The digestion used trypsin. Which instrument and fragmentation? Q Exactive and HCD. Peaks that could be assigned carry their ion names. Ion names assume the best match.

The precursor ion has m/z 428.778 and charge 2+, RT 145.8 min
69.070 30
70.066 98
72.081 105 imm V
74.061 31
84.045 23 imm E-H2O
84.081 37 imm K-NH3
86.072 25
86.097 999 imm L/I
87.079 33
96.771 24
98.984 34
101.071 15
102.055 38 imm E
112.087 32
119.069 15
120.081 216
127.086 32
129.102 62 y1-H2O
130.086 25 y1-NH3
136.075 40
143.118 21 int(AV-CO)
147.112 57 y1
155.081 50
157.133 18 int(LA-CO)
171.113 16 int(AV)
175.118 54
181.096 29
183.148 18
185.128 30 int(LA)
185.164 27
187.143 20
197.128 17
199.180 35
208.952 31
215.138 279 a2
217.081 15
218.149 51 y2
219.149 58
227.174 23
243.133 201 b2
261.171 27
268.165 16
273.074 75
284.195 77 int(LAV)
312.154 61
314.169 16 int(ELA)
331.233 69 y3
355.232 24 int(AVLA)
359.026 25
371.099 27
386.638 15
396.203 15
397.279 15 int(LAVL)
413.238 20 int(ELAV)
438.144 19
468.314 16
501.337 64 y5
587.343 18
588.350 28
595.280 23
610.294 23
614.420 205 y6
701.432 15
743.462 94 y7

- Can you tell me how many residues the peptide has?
  Residue count: 8.

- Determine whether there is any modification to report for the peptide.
  None to report.

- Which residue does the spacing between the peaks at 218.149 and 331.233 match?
  The residue mass of leucine or isoleucine (L/I) is 113.084, which matches the gap of 113.084.

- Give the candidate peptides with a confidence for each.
  IELAVLAK
Confidence: confident, 99%

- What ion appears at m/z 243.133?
  m/z 243.133 is due to b2, that is, the first 2 residues (IE), charge 1+.

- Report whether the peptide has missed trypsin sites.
  None present.